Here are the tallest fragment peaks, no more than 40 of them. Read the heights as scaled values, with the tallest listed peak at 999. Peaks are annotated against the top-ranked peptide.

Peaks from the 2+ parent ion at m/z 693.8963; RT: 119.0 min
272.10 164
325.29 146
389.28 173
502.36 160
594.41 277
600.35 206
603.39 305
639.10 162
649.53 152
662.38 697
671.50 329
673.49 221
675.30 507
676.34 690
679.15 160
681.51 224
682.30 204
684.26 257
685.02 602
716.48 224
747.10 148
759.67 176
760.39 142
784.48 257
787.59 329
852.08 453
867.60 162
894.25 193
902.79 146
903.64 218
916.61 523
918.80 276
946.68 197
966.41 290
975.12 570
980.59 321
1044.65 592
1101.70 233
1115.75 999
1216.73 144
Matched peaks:
ion	m/z
y3	389.28
y4	502.36
y5	603.39
y6	716.48
y7	787.59
y8	916.61
y9	1044.65
y10	1115.75
y11	1216.73
b2	272.10
b5	600.35
b6	671.50
b7	784.48
b3-H2O	325.29
b8-H2O	867.60
b9-H2O	980.59
p-H2O^2	685.02
Suggested sequence: [+57.0215]-LTAQEALTLIEK (tentative, 45%)
Neutral mass: 1385.778 Da

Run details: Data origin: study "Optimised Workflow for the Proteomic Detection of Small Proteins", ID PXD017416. The sample material stems from Bacillus subtilis subsp. subtilis str. 168. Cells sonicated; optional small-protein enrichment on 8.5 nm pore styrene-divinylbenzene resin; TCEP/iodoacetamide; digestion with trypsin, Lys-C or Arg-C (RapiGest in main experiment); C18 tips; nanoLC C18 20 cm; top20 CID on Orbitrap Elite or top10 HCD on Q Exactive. The proteins were cleaved with trypsin. The technique used to fragment the peptides was CID. Fragment tolerance: 0.5 m/z.